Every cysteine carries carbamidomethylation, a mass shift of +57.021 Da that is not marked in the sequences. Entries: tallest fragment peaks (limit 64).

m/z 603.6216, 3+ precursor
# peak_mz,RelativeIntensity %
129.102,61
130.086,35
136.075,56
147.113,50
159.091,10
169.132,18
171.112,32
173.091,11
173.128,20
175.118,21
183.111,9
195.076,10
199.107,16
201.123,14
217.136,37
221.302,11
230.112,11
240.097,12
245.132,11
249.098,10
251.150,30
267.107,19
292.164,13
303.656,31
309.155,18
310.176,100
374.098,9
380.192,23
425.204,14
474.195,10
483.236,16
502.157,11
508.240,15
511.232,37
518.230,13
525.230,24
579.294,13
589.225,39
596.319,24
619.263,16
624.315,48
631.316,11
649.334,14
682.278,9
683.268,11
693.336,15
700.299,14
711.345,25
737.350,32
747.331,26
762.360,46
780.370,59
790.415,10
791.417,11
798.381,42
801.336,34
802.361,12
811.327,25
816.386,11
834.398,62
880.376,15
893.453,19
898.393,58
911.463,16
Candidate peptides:
1. MLEHLSSLPTQM[Oxidation]DYK (99%)
Mods: oxidation on M12
Formula: C78H125N19O26S2
Calculated monoisotopic mass: 1807.8485 Da
Intensity explained: 74%
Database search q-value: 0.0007
From protein: Signal peptidase complex subunit 1 (SPCS1, Q9Y6A9)
Taxon: Homo sapiens
Measured neutral mass: 1807.843 Da
Matched peaks: 147.113 y1, 310.176 y2, 425.204 y3, 700.299 y5, 801.336 y6, 898.393 y7, 245.132 b2, 511.232 b4, 624.315 b5, 711.345 b6, 798.381 b7, 911.463 b8, 129.102 y1-H2O, 130.086 y1-NH3, 292.164 y2-H2O, 508.240 y4-CH4SO, 682.278 y5-H2O, 683.268 y5-NH3, 834.398 y7-CH4SO, 880.376 y7-H2O, 303.656 b5-H2O++, 693.336 b6-H2O, 780.370 b7-H2O, 893.453 b8-H2O, 217.136 a2, 483.236 a4, 596.319 a5, 171.112 internal PT-CO, 173.128 internal LS-CO, 183.111 internal LS-H2O, 199.107 internal PT, 201.123 internal LS, 230.112 internal TQ, 249.098 internal EH-H2O, 251.150 internal HL, 267.107 internal EH, 380.192 internal LEH, 589.225 internal PTQM[Oxidation]D, 136.075 imm(Y)

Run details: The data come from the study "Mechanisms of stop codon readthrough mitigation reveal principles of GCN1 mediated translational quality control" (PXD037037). Organisms in this study: Caenorhabditis elegans and Homo sapiens. The protease here was trypsin. Setup: Q Exactive HF, HCD.